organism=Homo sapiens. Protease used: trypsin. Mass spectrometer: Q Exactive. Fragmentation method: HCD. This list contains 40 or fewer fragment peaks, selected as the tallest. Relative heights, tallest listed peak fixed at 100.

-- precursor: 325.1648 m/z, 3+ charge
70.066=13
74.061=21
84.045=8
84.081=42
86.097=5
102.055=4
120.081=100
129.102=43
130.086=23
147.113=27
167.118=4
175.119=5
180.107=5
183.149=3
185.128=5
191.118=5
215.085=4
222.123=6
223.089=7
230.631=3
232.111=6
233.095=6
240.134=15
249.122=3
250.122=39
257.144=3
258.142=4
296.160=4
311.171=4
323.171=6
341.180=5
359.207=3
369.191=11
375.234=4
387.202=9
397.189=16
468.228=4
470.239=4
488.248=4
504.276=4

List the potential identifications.
EKFTAFCK 99%

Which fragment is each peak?
120.081 immonium F; 129.102 y1-H2O; 84.081 immonium K-NH3; 250.122 y2; 147.113 y1; 130.086 y1-NH3; 74.061 y1^2; 397.189 y3; 240.134 b2-H2O; 387.202 b3-H2O; 84.045 immonium E-H2O; 233.095 y2-NH3; 232.111 y2-H2O; 488.248 b4-H2O; 468.228 y4; 102.055 a1; 258.142 b2; 249.122 int FT